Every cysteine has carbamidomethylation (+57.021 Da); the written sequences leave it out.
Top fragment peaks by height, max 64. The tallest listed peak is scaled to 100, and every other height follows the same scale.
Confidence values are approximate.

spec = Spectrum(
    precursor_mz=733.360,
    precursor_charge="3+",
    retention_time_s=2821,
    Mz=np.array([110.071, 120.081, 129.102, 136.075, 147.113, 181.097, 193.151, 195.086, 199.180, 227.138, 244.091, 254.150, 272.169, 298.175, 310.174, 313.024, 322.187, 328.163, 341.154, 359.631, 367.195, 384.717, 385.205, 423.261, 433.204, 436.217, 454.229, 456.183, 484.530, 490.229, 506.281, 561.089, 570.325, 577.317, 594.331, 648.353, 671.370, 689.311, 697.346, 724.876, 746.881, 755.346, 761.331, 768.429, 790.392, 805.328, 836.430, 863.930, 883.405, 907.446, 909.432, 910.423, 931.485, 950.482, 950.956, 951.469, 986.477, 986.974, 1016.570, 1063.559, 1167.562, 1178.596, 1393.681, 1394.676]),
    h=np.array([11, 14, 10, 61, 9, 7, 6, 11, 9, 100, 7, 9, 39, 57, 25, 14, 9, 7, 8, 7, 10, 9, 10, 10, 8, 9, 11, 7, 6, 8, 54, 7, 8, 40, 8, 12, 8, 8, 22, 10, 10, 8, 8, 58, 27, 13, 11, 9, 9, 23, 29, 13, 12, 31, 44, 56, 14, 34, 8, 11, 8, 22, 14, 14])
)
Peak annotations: y2 at 272.169, y4 at 506.281, y5 at 577.317, y6 at 648.353, y8 at 836.430, y9 at 950.482, y10 at 1063.559, y11 at 1178.596, y13 at 1393.681, y13++ at 697.346, y14++ at 746.881, y15++ at 790.392, y16++ at 863.930, y17++ at 907.446, y18++ at 950.956, y19++ at 986.477, b2 at 227.138, b3 at 298.175, b4 at 385.205, b4-H2O at 367.195, b5-H2O at 454.229, QD internal at 244.091, immonium H at 110.071, immonium F at 120.081, y13 13C at 1394.676
Possible peptides:
1) (ac)-ALASSFSVSQDLNSTAAPHPR	0.90
Elemental formula: C94H148N28O33
Calculated mass: 2197.0764 Da
Bonds covered: 15 of 20
Species: Homo sapiens
Observed mass: 2197.058 Da

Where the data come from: The sample derives from Homo sapiens. Tandem mass spectra were obtained by HCD.